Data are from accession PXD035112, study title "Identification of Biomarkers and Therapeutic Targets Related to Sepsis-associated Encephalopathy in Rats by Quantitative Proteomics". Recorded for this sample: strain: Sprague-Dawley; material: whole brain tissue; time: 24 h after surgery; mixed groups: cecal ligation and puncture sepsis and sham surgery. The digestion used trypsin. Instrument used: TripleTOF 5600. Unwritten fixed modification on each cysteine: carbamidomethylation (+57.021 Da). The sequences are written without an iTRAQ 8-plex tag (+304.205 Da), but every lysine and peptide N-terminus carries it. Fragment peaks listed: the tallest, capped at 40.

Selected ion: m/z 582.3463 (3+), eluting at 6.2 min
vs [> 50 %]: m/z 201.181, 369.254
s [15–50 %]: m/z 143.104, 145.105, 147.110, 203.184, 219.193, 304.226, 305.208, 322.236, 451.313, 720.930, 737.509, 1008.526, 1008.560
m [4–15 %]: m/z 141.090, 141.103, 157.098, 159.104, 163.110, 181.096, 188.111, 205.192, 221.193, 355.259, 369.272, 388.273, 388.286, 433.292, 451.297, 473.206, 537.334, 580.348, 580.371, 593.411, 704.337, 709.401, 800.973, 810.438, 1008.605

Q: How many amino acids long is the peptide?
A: Length: 7 residues.

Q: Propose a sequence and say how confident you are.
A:
1. KPTTEEK - firm, 98%

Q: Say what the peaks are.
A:
* 451.313 = y1+
* 580.371 = y2+
* 709.401 = y3+
* 810.438 = y4+
* 1008.560 = y6+
* 737.509 = b1+
* 369.254 = b1++